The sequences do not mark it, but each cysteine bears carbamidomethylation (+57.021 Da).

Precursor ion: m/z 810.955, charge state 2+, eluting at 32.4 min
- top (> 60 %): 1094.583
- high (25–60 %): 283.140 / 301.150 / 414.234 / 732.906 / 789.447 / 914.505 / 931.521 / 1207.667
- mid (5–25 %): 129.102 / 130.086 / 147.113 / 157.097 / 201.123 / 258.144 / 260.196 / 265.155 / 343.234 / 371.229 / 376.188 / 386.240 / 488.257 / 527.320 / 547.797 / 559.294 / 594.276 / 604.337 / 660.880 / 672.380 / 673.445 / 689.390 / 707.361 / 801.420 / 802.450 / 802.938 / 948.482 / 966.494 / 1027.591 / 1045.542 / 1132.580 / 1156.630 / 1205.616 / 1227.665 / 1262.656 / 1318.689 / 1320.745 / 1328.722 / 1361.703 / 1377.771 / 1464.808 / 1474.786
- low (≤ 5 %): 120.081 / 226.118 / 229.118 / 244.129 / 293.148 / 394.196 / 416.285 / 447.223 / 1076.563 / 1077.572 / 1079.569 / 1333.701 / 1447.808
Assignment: [+43.0058]-ISGLIYEETRGVLK
Conf.: firm, 99%
Elemental formula: C72H121N19O23
Theoretical neutral mass: 1619.8883 Da
Intensity explained: 68%
Bond coverage: 9 of 13
Protein's organism: Homo sapiens
Residues the ladder does not order: E7-R10, G11-V12
Ion assignments:
* 129.102 = a1
* 130.086 = y1-NH3
* 147.113 = y1
* 157.097 = b1
* 226.118 = b2-H2O
* 244.129 = b2
* 258.144 = SGL internal
* 260.196 = y2
* 283.140 = b3-H2O
* 301.150 = b3
* 371.229 = SGLI internal
* 386.240 = a4
* 414.234 = b4
* 416.285 = y4
* 527.320 = b5
* 547.797 = y9^2+
* 604.337 = y10^2+
* 660.880 = y11^2+
* 689.390 = y12^2+
* 732.906 = y13^2+
* 801.420 = b7-H2O
* 931.521 = y8
* 1076.563 = y9-H2O
* 1077.572 = y9-H2O isotope
* 1094.583 = y9
* 1205.616 = b10
* 1207.667 = y10
* 1320.745 = y11
* 1333.701 = a12
* 1361.703 = b12
* 1377.771 = y12
* 1464.808 = y13
* 1474.786 = b13
Looks chimeric with: VFEISPFEPWITR (2+, m/z 810.92): b3 376.188, y5 672.380, y8 1045.542, y9 1132.580

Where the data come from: Species sampled: Homo sapiens. Sample details: run type: fraction series; strain: HEK293; material: cells; fraction: 09. The sample was digested using trypsin. Peptides were fragmented with HCD.